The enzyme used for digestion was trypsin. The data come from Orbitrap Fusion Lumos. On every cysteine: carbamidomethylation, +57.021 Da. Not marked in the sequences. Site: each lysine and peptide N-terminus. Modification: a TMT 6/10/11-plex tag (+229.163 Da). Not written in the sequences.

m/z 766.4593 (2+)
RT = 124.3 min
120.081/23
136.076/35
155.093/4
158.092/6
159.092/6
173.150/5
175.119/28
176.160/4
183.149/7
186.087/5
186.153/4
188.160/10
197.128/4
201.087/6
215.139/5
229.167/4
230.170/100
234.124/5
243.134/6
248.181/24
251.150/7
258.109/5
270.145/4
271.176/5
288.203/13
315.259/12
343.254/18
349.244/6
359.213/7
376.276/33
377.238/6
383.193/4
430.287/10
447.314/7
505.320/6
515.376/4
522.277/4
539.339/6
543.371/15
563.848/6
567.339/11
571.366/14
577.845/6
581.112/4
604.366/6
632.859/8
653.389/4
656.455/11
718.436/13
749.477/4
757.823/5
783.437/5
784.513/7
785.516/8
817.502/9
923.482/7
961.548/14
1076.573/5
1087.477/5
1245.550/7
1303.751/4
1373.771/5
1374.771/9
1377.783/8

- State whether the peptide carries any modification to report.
  No, none.

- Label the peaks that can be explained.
  175.119 -> y1 | 288.203 -> y2 | 961.548 -> y8 | 1076.573 -> y9 | 343.254 -> b1 | 571.366 -> b3 | 718.436 -> b4 | 817.502 -> b5 | 158.092 -> y1-NH3 | 271.176 -> y2-NH3 | 315.259 -> a1 | 543.371 -> a3 | 120.081 -> immonium F | 230.170 -> tag ion

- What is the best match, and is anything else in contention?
  LLDFVLGQEIR
Match confidence: 0.99
Alternatives: none

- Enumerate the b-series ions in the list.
  b1, b3, b4 and b5.

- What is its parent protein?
  Metal transporter CNNM4 (Cnnm4, Q69ZF7), residues 320 to 330.